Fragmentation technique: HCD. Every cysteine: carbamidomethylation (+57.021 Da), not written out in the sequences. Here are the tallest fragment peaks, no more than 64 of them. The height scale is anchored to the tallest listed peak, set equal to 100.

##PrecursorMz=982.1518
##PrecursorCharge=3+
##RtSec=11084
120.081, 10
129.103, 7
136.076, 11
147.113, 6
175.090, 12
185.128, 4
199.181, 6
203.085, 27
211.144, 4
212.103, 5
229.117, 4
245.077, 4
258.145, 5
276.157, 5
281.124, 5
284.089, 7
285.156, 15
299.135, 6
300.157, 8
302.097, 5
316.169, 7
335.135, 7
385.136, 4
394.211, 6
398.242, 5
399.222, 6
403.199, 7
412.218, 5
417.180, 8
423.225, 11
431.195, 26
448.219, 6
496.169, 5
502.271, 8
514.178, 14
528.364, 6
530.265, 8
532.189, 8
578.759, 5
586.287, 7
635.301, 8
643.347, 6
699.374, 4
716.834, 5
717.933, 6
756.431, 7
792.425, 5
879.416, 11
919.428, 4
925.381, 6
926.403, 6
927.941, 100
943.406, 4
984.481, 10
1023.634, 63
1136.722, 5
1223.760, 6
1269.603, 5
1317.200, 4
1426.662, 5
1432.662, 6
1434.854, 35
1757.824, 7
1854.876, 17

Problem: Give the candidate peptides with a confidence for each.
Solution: MALDVYNGLLPPYASCHLTELYFEK
Confidence in the match: confident
Alternative assignments: none in contention

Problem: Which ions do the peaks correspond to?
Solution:
147.113 → y1 +K
276.157 → y2 +E
423.225 → y3 +F
586.287 → y4 +Y
699.374 → y5 +L
1426.662 → y11
1757.824 → y14 +PYA
879.416 → y14^2
1854.876 → y15 +P
927.941 → y15^2
984.481 → y16^2 +L
203.085 → b2 +MA
316.169 → b3 +L
431.195 → b4 +D
530.265 → b5 +V
129.103 → y1-H2O
258.145 → y2-H2O
919.428 → y15-NH3^2
175.090 → a2
403.199 → a4
502.271 → a5
185.128 → internal AL
211.144 → internal LP
229.117 → internal LD
285.156 → internal NGL
300.157 → internal ALD
335.135 → internal YNG
398.242 → internal NGLL
399.222 → internal ALDV
448.219 → internal YNGL
120.081 → immonium F
136.076 → immonium Y

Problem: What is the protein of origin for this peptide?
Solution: Prostatic acid phosphatase (ACP3, P15309), residues 298 to 322.

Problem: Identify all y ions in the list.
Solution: y1, y2, y3, y4, y5, y11, y14, y15 and y16.